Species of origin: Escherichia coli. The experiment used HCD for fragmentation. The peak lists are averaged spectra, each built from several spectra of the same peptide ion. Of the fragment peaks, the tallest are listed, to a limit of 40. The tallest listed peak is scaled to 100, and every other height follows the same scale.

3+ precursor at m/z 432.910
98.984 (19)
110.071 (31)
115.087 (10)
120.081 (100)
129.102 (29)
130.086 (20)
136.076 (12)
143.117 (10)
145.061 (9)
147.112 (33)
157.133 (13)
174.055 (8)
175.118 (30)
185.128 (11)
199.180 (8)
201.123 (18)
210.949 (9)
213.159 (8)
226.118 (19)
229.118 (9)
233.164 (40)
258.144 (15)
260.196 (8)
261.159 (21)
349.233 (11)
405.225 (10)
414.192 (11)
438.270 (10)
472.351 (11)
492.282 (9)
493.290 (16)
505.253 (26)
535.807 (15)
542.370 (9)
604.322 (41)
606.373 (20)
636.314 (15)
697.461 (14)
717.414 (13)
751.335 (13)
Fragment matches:
147.11	y1
260.20	y2
472.35	y4
697.46	y6
349.23	y6++
492.28	y9++
185.13	b2
129.10	y1-H2O
130.09	y1-NH3
157.13	a2
Possible peptides:
  IAEDGNPQVLIK (0.99)
Modified residues: none
Elemental formula: C57H97N15O19
Backbone bonds with an ion: 6 of 11
Order not shown by the fragments: I1-A2, D4-N6, P7-Q8, V9-L10